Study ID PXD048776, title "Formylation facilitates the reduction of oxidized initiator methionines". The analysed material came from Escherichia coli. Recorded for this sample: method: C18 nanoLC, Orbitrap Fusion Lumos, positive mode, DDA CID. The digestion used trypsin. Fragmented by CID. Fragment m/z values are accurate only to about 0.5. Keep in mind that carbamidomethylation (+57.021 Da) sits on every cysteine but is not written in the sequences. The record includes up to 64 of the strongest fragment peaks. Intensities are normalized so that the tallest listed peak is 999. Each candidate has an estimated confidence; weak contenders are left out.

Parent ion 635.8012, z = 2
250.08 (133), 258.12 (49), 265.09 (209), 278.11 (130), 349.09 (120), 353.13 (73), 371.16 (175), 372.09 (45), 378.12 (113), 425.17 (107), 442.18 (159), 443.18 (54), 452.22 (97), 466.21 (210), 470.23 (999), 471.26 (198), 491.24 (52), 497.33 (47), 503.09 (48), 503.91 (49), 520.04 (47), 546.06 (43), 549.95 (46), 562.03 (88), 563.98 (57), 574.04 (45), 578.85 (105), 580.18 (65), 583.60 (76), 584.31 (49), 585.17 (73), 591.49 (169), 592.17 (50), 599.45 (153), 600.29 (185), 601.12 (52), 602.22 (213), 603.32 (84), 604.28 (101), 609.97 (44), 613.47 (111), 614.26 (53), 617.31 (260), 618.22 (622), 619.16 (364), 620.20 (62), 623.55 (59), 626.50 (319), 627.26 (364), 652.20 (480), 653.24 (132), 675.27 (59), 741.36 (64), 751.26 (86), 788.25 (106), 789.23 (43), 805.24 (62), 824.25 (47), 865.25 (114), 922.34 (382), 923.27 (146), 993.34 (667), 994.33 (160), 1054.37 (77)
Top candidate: NYAGNVWYQR - confident
Chemical formula: C58H79N17O16; Monoisotopic mass: 1269.5891 Da; Precursor error: -1.0 ppm; Intensity explained: 41%; Source protein: Beta-glucuronidase (uidA, P05804); Protein positions: 62-71; Protein's organism: Escherichia coli; Precursor neutral mass: 1269.588 Da
Fragment matches:
  250.08 a2
  278.11 b2
  349.09 b3
  378.12 a4
  466.21 y3
  497.33 y8++
  503.09 b5-NH3
  520.04 b5
  578.85 y9++
  602.22 b6-NH3
  603.32 b6-NH3 isotope
  626.50 prec-H2O++
  652.20 y4
  653.24 y4 isotope
  751.26 y5
  788.25 b7-NH3
  789.23 b7-NH3 isotope
  805.24 b7
  865.25 y6
  922.34 y7
  923.27 y7 isotope
  993.34 y8
  994.33 y8 isotope